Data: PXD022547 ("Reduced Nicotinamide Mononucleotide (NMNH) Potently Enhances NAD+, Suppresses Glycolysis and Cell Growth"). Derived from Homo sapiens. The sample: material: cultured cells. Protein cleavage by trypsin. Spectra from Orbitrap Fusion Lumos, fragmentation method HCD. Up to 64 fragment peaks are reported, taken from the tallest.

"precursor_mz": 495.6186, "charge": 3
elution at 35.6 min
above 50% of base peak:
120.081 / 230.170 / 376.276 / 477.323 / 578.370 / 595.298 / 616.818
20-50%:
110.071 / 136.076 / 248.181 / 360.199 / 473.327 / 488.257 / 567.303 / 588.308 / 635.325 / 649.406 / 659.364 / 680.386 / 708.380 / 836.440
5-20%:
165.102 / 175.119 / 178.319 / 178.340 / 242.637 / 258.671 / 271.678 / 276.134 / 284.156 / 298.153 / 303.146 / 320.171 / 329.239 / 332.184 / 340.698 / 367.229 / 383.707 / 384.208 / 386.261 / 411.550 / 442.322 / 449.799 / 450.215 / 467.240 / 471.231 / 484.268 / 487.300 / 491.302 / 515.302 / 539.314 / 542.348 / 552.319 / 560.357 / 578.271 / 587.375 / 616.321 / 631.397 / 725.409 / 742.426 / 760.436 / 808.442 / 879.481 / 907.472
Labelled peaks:
120.081,immonium F
136.076,immonium Y
230.170,cleaved tag
276.134,internal FQ
298.153,b4^2
303.146,b2-NH3
320.171,b2
376.276,y1
450.215,b3-NH3
467.240,b3
477.323,y2
560.357,y3-H2O
567.303,a4
578.271,b4-NH3
578.370,y3
595.298,b4
631.397,y4-H2O
649.406,y4
680.386,a5
708.380,b5
760.436,y5-NH3
808.442,a6
836.440,b6
879.481,a7
907.472,b7
Shortlist:
* YRFQLQATTK[TMT6plex] 99%
Elemental formula: C65[13C]4H110N17[15N]O18
Calculated mass: 1483.8350 Da
Share of listed intensity explained: 57%
Backbone bonds with an ion: 8 of 9
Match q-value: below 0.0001
From protein: Neural cell adhesion molecule L1 (L1CAM, P32004)
Position in protein: 989-998
Species: Homo sapiens
Precursor neutral mass: 1483.834 Da
Residues whose order the peaks leave open: Y1-R2